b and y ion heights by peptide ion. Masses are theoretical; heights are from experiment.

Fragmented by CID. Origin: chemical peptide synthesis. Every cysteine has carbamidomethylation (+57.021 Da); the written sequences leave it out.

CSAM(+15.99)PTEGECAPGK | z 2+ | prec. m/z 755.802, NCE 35
BEGIN PEAKS
248.0699, 2 b2
301.1870, 20 y3
319.1071, 12 b3
372.2242, 3 y4
466.1425, 27 b4
523.2346, 3 y10++
532.2548, 6 y5
596.7523, 6 y11++
632.2708, 3 y12++
661.2974, 1 y6
664.2429, 2 b6
675.7869, 2 y13++
718.3188, 17 y7
793.2855, 5 b7
847.3615, 5 y8
948.4091, 3 y9
979.3495, 3 b9
1045.4619, 100 y10
1139.3802, 3 b10
1192.4973, 16 y11
1210.4174, 20 b11
1263.5344, 5 y12
END PEAKS

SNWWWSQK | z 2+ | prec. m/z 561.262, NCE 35
BEGIN PEAKS
202.0822, 23 b2
275.1714, 3 y2
362.2034, 53 y3
388.1616, 41 b3
460.7243, 41 y6++
517.7458, 6 y7++
548.2827, 68 y4
574.2408, 14 b4
734.3621, 93 y5
760.3202, 28 b5
847.3522, 5 b6
920.4413, 100 y6
975.4108, 10 b7
END PEAKS

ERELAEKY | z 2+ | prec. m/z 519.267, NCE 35
BEGIN PEAKS
182.0812, 10 y1
286.1510, 2 b2
310.1761, 13 y2
415.1936, 4 b3
428.7298, 15 b7++
439.2187, 3 y3
454.7455, 22 y7++
510.2558, 100 y4
528.2776, 7 b4
599.3148, 26 b5
623.3399, 3 y5
728.3574, 87 b6
752.3825, 2 y6
856.4523, 21 b7
END PEAKS

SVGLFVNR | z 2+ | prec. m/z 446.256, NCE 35
BEGIN PEAKS
175.1190, 5 y1
187.1077, 27 b2
244.1292, 10 b3
289.1619, 8 y2
353.2057, 6 y6++
357.2133, 27 b4
388.2303, 25 y3
402.7400, 2 y7++
504.2816, 10 b5
535.2987, 60 y4
603.3501, 3 b6
648.3828, 5 y5
705.4042, 100 y6
717.3930, 4 b7
END PEAKS

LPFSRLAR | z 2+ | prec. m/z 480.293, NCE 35
BEGIN PEAKS
175.1190, 5 y1
211.1441, 3 b2
258.1743, 1 y4++
301.6903, 2 y5++
358.2125, 2 b3
359.2401, 3 y3
375.2245, 8 y6++
423.7509, 100 y7++
601.3456, 3 b5
602.3733, 2 y5
749.4417, 11 y6
785.4669, 10 b7
846.4944, 10 y7
END PEAKS

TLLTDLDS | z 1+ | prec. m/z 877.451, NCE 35
BEGIN PEAKS
328.2231, 2 b3
334.1609, 2 y3
429.2708, 6 b4
544.2977, 24 b5
550.2355, 15 y5
657.3818, 50 b6
663.3196, 21 y6
772.4087, 100 b7
END PEAKS

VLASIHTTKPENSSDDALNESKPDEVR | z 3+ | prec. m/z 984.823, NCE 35
BEGIN PEAKS
274.1874, 1 y2
371.2289, 3 b4
372.2060, 2 y6++
403.2299, 20 y3
480.2433, 1 y8++
484.3130, 4 b5
518.2569, 2 y4
537.2647, 9 y9++
589.3324, 1 b11++
593.8068, 7 y10++
615.3097, 86 y5
621.3719, 16 b6
629.3253, 31 y11++
686.8388, 21 y12++
689.8699, 3 b13++
722.4196, 14 b7
733.3859, 4 b14++
743.4046, 18 y6
744.3522, 8 y13++
787.8683, 7 y14++
790.8994, 7 b15++
823.4672, 43 b8
830.4366, 53 y7
831.3843, 24 y15++
848.4128, 19 b16++
888.4058, 14 y16++
940.4734, 18 b18++
951.5622, 39 b9
952.9271, 28 y17++
959.4792, 24 y8
997.4949, 7 b19++
1001.4534, 65 y18++
1048.6150, 4 b10
1062.0162, 25 b20++
1065.5009, 33 y19++
1073.5222, 50 y9
1105.5322, 14 b21++
1116.0248, 48 y20++
1166.5486, 68 y21++
1169.5797, 46 b22++
1177.6576, 6 b11
1186.6062, 23 y10
1218.1061, 11 b23++
1235.0780, 100 y22++
1257.6433, 29 y11
1275.6195, 36 b24++
1291.7004, 12 b12
1335.1361, 4 y24++
1340.1409, 52 b25++
1370.6547, 17 y25++
1372.6703, 18 y12
1378.7325, 3 b13
1389.6750, 18 b26++
1427.1967, 1 y26++
1487.6973, 5 y13
1574.7292, 2 y14
1580.7915, 9 b15
1661.7614, 2 y15
1695.8184, 11 b16
1766.8556, 2 b17
1775.8042, 2 y16
1879.9396, 3 b18
END PEAKS

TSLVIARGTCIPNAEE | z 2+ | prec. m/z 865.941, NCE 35
BEGIN PEAKS
514.3235, 1 b5
559.2358, 67 y5
665.8246, 2 y12++
672.3199, 18 y6
692.3743, 2 b13++
727.8928, 6 b14++
741.4617, 7 b7
792.4141, 16 b15++
798.4832, 2 b8
832.3505, 6 y7
899.5309, 6 b9
933.3982, 1 y8
990.4197, 5 y9
1059.5615, 20 b10
1146.5208, 3 y10
1172.6456, 100 b11
1217.5579, 3 y11
1330.6420, 2 y12
1383.7413, 2 b13
1454.7784, 2 b14
END PEAKS

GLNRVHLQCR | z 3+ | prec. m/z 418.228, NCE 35
BEGIN PEAKS
171.1128, 3 b2
175.1190, 4 y1
288.6497, 8 y4++
335.1496, 13 y2
339.1957, 51 b6++
357.1792, 10 y5++
395.7378, 32 b7++
406.7134, 23 y6++
441.2568, 3 b4
459.7670, 6 b8++
463.2082, 34 y3
484.7640, 5 y7++
540.3253, 12 b5
541.7855, 100 y8++
576.2922, 40 y4
677.3842, 14 b6
713.3511, 3 y5
END PEAKS

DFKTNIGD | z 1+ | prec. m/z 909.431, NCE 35
BEGIN PEAKS
391.1976, 3 b3
492.2453, 12 b4
519.2409, 7 y5
606.2882, 11 b5
647.3359, 13 y6
719.3723, 100 b6
776.3937, 26 b7
794.4043, 53 y7
END PEAKS